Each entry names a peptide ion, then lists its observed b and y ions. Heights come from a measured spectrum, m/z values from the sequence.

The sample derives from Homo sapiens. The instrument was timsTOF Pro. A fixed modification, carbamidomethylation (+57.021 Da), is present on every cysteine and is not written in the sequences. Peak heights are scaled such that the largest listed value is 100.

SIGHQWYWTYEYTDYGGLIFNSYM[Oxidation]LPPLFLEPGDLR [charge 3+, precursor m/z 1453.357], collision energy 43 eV
• 557.304=42 "y5"
• 683.890=100 "y12^2"
• 686.347=51 "y6"
• 872.405=93 "b7"
• 946.499=29 "y8"
• 1167.529=48 "b19^2"
• 1253.689=54 "y11"
• 1322.595=47 "b10"

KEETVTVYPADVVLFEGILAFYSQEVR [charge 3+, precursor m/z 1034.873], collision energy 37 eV
• 618.321=100 "y5"
• 781.384=20 "y6"
• 787.420=66 "b7"
• 928.452=42 "y7"
• 939.480=83 "b17^2"
• 950.483=41 "b8"
• 996.022=69 "b18^2"
• 999.489=62 "y8"
• 1088.083=73 "b20^2"

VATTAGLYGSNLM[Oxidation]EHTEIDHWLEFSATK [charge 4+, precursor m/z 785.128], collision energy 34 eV
• 272.160=56 "b3"
• 277.153=61 "y5^2"
• 319.198=57 "y3"
• 373.208=65 "b4"
• 406.230=42 "y4"
• 444.245=34 "b5"
• 559.785=52 "y9^2"
• 614.351=67 "b7"
• 682.341=34 "y6"
• 777.414=6 "b8"
• 781.369=64 "b15^2"
• 788.886=25 "y13^2"
• 795.425=42 "y7"
• 857.415=55 "y14^2"
• 981.504=34 "y8"
• 1051.996=100 "y17^2"
• 1118.563=52 "y9"
• 1181.044=54 "y20^2"
• 1262.576=75 "y21^2"

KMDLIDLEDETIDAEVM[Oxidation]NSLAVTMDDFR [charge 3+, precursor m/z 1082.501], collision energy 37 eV
• 260.143=48 "b2"
• 322.187=80 "y2"
• 437.214=50 "y3"
• 552.241=47 "y4"
• 601.338=16 "b5"
• 683.282=73 "y5"
• 708.318=62 "y12^2"
• 716.365=53 "b6"
• 757.853=10 "y13^2"
• 784.329=100 "y6"
• 801.882=31 "b14^2"
• 822.374=74 "y14^2"
• 829.449=35 "b7"
• 857.892=53 "y15^2"
• 866.403=19 "b15^2"
• 883.398=16 "y7"
• 915.938=64 "b16^2"
• 954.435=43 "y8"
• 958.491=32 "b8"
• 971.948=59 "y17^2"
• 989.455=87 "b17^2"
• 1022.472=25 "y18^2"
• 1046.477=50 "b18^2"
• 1067.519=52 "y9"
• 1073.518=39 "b9"
• 1089.993=72 "b19^2"
• 1146.535=57 "b20^2"
• 1154.551=36 "y10"
• 1231.588=53 "b22^2"
• 1265.570=33 "y22^2"
• 1268.594=5 "y11"
• 1282.111=43 "b23^2"
• 1303.609=22 "b11"
• 1405.145=24 "b25^2"
• 1415.629=36 "y12"